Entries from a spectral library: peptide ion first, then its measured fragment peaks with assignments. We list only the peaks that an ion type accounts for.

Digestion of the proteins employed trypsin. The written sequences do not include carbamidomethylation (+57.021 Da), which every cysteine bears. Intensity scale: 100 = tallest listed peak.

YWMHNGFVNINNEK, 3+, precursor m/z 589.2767
129.102 21.1 [y1-H2O], 130.086 10.7 [y1-NH3], 136.076 100.0 [Y immonium]
147.113 12.6 [y1], 159.092 7.2 [W immonium], 322.154 9.2 [a2]
350.149 6.6 [b2], 373.173 2.9 [y3-NH3], 390.197 3.6 [y3]
487.214 8.5 [y4-NH3], 504.242 19.4 [y4], 617.327 6.2 [y5]
714.338 8.1 [y6-NH3], 731.366 25.6 [y6], 789.314 3.3 [b6]
830.439 7.9 [y7], 919.352 3.2 [b7-NH3], 936.380 12.1 [b7]
977.508 3.3 [y8]
Certainty: near certain, 99%

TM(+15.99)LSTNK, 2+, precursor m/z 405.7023
130.087 3.7 [y1-NH3], 231.082 7.1 [b2-H2O], 249.089 33.3 [b2]
261.153 9.1 [y2], 362.179 4.3 [b3], 362.205 9.3 [y3]
431.218 3.9 [y4-H2O], 449.234 27.4 [y4], 532.240 2.0 [b5-H2O]
562.317 82.2 [y5], 646.294 2.3 [b6-H2O], 709.354 16.8 [y6]
810.401 100.0 [p]
Certainty: near certain, 99%

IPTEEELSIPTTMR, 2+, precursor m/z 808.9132
171.113 13.2 [PT-CO internal], 173.128 5.8 [LS-CO internal], 175.119 12.2 [y1]
181.097 5.7 [PT-H2O internal], 183.149 17.1 [a2], 199.108 16.1 [PT internal]
201.123 4.2 [LS internal], 203.102 3.3 [TT internal], 211.144 16.7 [b2]
310.139 12.4 [PTE-H2O internal], 312.190 5.1 [b3], 328.150 15.4 [PTE internal]
360.142 3.1 [TEE internal], 423.224 3.1 [b4-H2O], 441.237 9.6 [b4]
457.192 13.4 [PTEE internal], 586.236 32.2 [PTEEE internal], 588.279 5.3 [y5-NH3]
605.307 100.0 [y5], 671.324 4.0 [a6], 699.320 29.1 [b6]
718.391 26.3 [y6], 752.371 3.9 [y13++], 784.410 5.4 [a7]
805.423 72.1 [y7], 812.399 3.4 [b7], 881.425 12.0 [b8-H2O]
918.508 40.4 [y8], 1047.549 35.9 [y9], 1176.594 29.2 [y10]
1287.634 3.3 [y11-H2O], 1305.630 23.9 [y11], 1406.679 32.6 [y12]
1503.731 10.9 [y13]
Certainty: near certain, 99%